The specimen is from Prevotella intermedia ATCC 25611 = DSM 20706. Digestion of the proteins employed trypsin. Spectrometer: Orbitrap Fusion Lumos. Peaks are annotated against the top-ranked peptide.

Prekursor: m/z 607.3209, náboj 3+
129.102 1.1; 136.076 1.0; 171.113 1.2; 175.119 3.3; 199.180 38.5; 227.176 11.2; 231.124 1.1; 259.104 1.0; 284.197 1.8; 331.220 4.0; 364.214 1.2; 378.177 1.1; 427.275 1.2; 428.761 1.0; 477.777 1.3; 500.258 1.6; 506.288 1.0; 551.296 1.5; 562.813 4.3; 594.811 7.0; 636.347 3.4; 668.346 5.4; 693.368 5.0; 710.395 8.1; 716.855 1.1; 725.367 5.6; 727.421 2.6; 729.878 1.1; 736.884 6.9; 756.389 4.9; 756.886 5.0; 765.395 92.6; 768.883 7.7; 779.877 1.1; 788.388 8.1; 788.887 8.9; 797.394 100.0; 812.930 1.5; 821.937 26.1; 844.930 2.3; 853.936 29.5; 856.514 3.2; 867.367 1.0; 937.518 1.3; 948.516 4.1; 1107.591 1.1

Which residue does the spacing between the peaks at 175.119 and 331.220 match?
Taking the difference yields 156.101, in agreement with arginine (R), residue mass 156.101.

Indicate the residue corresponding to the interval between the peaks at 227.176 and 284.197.
The spacing of 57.021 matches glycine (G), whose residue mass is 57.021.

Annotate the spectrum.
{"y1 +R": 175.119, "y2 +R": 331.220, "y6": 727.421, "y6++": 364.214, "y8++ +NL": 477.777, "y9++ +M(ox)": 551.296, "y10++ +S": 594.811, "y11++ +F": 668.346, "y12++ +N": 725.367, "y13++ +S": 768.883, "y14++ +G": 797.394, "y15++ +L": 853.936, "b2 +IL": 227.176, "b3 +G": 284.197, "y4-NH3": 500.258, "y6-NH3": 710.395, "y8-NH3": 937.518, "y10-CH4SO++": 562.813, "y11-CH4SO++": 636.347, "y12-CH4SO++": 693.368, "y12-NH3++": 716.855, "y13-CH4SO++": 736.884, "y14-CH4SO++": 765.395, "y14-H2O++": 788.388, "y14-NH3++": 788.887, "y15-CH4SO++": 821.937, "y15-H2O++": 844.930, "a2": 199.180, "LG internal": 171.113, "GSN internal": 259.104}

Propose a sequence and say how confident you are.
ILGSNFSM(ox)NLPLGERR
Assignment confidence: firm

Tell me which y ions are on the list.
y1, y2, y6, y8, y9, y10, y11, y12, y13, y14 and y15.